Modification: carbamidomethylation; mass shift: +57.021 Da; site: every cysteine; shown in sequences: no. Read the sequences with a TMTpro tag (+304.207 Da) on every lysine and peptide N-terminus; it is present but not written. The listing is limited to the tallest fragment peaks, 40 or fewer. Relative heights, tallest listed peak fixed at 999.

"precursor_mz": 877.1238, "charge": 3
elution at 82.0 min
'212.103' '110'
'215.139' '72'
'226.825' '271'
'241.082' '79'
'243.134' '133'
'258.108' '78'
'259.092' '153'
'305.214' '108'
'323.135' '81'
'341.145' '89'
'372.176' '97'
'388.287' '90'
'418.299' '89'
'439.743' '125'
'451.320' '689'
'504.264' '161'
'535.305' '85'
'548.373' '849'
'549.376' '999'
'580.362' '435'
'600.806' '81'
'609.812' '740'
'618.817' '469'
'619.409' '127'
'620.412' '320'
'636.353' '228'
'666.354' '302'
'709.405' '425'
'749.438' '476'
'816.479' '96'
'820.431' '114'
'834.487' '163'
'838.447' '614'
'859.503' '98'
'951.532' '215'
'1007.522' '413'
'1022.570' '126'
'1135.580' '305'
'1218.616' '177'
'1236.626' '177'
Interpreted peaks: 451.320 -> y1 +K | 580.362 -> y2 +E | 709.405 -> y3 +E | 838.447 -> y4 +E | 951.532 -> y5 +I | 1022.570 -> y6 +A | 535.305 -> b2 +TE | 636.353 -> b3 +T | 749.438 -> b4 +L | 1007.522 -> b6 +EE | 1135.580 -> b7 +Q | 1236.626 -> b8 +T | 820.431 -> y4-18 | 1218.616 -> b8-18 | 215.139 -> internal TL | 241.082 -> internal EE-18 | 243.134 -> internal LE | 258.108 -> internal EQ | 259.092 -> internal EE | 372.176 -> internal LEE | 305.214 -> tag ion
Peptide candidates: {"TETLEEQTLEEAIEEEK": "99%"}
PTMs: only the fixed ones
Calculated mass: 2628.3515 Da
Bond coverage: 12 of 16
Observed mass: 2628.350 Da

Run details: Protein cleavage by trypsin. Spectrometer: Orbitrap Fusion Lumos.